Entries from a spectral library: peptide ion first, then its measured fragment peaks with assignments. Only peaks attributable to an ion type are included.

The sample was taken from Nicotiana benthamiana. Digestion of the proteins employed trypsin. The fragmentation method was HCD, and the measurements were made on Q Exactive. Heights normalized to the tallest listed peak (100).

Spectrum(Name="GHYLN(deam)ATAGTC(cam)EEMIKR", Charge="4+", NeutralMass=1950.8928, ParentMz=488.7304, peakList=[
    (159.077,22,"internal GT"),
    (175.119,85,"y1"),
    (195.088,76,"b2"),
    (303.214,41,"y2"),
    (358.150,59,"b3"),
    (416.298,40,"y3"),
    (471.238,20,"b4"),
    (483.231,66,"y7++"),
    (533.755,32,"y8++"),
    (547.339,55,"y4"),
    (553.259,50,"y9-H2O++"),
    (562.265,100,"y9++"),
    (586.262,46,"b5"),
    (588.777,36,"y10-H2O++"),
    (597.783,59,"y10++"),
    (629.305,19,"a6"),
    (657.300,63,"b6"),
    (676.383,81,"y5"),
    (740.338,47,"b7-H2O"),
    (805.427,78,"y6"),
    (965.453,59,"y7")
])
Posterior probability: 99%

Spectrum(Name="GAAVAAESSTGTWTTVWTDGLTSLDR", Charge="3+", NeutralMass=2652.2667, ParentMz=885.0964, peakList=[
    (159.091,44,"imm W"),
    (175.118,27,"y1"),
    (200.103,28,"b3"),
    (286.140,11,"internal DGL"),
    (299.171,21,"b4"),
    (370.209,12,"b5"),
    (490.262,17,"y4"),
    (570.288,12,"b7"),
    (591.308,25,"y5"),
    (761.415,38,"y7"),
    (876.441,42,"y8"),
    (959.485,12,"y9-H2O"),
    (977.486,62,"y9"),
    (1163.567,100,"y10"),
    (1262.638,19,"y11"),
    (1363.689,14,"y12")
])
Posterior probability: 99%